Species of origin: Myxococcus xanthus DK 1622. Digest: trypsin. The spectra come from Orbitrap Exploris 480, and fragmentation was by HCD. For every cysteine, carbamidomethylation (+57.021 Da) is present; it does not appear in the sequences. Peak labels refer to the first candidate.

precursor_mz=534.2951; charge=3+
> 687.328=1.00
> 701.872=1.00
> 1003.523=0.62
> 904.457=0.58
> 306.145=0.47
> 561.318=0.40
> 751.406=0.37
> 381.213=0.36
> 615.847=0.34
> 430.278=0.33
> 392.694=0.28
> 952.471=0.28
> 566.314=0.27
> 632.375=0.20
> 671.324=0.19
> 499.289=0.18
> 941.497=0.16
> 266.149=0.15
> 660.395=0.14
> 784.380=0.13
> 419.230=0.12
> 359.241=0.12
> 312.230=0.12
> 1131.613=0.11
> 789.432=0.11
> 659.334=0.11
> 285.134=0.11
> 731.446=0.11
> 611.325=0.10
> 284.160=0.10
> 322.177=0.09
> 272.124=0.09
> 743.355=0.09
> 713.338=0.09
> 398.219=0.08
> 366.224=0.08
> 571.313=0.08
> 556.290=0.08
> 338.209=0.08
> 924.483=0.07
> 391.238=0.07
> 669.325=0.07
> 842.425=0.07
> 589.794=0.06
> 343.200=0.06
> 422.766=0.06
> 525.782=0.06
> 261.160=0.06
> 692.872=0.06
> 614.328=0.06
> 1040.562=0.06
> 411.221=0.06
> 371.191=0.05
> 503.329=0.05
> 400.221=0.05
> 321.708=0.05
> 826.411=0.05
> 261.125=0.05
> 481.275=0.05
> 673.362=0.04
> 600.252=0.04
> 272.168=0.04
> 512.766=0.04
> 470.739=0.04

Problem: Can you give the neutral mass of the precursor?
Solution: By the relation M = (m/z − 1.00728) × 3, M is 1599.863 Da.

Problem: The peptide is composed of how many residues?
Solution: 15 residues.

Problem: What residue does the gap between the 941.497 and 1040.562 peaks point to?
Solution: The spacing comes out at 99.065. That corresponds to valine (V), residue mass 99.068.

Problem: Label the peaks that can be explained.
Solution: 359.241 [y3], 430.278 [y4], 561.318 [y5], 789.432 [y7], 904.457 [y8], 1003.523 [y9], 1131.613 [y10], 566.314 [y10^2], 615.847 [y11^2], 673.362 [y12^2], 701.872 [y13^2], 751.406 [y14^2], 371.191 [b4], 941.497 [b9], 1040.562 [b10], 692.872 [y13-18^2], 398.219 [b8-17^2], 343.200 [a4], 272.124 [int(VGD)], 400.221 [int(GDVK)]

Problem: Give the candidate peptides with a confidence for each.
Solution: VVGDVKVDEVMALAR
How sure: secure, 99%
Other possibilities: none close